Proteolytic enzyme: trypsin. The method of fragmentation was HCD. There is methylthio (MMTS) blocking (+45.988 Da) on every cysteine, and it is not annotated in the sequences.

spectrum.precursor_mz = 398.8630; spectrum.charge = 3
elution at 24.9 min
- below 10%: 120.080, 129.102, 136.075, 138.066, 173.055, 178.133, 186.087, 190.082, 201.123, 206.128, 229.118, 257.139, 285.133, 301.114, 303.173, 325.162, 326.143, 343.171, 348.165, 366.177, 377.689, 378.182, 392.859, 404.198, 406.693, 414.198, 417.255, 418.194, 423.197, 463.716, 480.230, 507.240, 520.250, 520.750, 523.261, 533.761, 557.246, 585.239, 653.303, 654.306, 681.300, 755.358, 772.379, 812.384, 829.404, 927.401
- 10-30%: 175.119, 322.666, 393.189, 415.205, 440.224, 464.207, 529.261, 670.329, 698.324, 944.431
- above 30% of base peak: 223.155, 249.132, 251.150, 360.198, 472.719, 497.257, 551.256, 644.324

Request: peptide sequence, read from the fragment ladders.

Precursor m/z 398.8630, charge 3+, neutral mass 1193.567 Da.

y series, read from the C-terminus, starting from water plus a proton (19.018):
y1 175.119: +156.101 = R
y2 303.173: +128.054 = Q
y3 360.198: +57.025 = G
y4 497.257: +137.059 = H
y5 644.324: +147.067 = F
y6 772.379: +128.055 = Q
y7 829.404: +57.025 = G
y8 944.431: +115.027 = D
End of the y ladder to MH+: 250.14 = a gap (could be H + L/I, in either order)

b ladder as read from the N-terminus, with a proton (1.007) as the base:
b2 251.150: +250.143 = a gap (could be H + L/I, in either order)
b3 366.177: +115.027 = D
b4 423.197: +57.020 = G
b5 551.256: +128.059 = Q
b6 698.324: +147.068 = F

From these steps alone: [gap 250.143]DGQFHGQR.

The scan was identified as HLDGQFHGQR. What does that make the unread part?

HL accounts for the 250.143 gap (calc. 250.143).
Calculated mass 1193.569 Da; observed 1193.567 Da.

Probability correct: 99%
Annotated peaks:
175.119 → y1
303.173 → y2
360.198 → y3
497.257 → y4
249.132 → y4^2+
644.324 → y5
322.666 → y5^2+
772.379 → y6
829.404 → y7
415.205 → y7^2+
944.431 → y8
472.719 → y8^2+
529.261 → y9^2+
251.150 → b2
366.177 → b3
423.197 → b4
551.256 → b5
698.324 → b6
418.194 → b7^2+
343.171 → y3-NH3
480.230 → y4-NH3
755.358 → y6-NH3
378.182 → y6-NH3^2+
812.384 → y7-NH3
406.693 → y7-NH3^2+
927.401 → y8-NH3
463.716 → y8-H2O^2+
464.207 → y8-NH3^2+
520.250 → y9-H2O^2+
520.750 → y9-NH3^2+
348.165 → b3-H2O
681.300 → b6-NH3
223.155 → a2
523.261 → a5
670.329 → a6
392.859 → precursor-H2O^3+
393.189 → precursor-NH3^3+
173.055 → int. DG
186.087 → int. GQ
201.123 → int. LD-CO
229.118 → int. LD
257.139 → int. FH-CO
285.133 → int. FH
301.114 → int. DGQ
414.198 → int. LDGQ
120.080 → imm F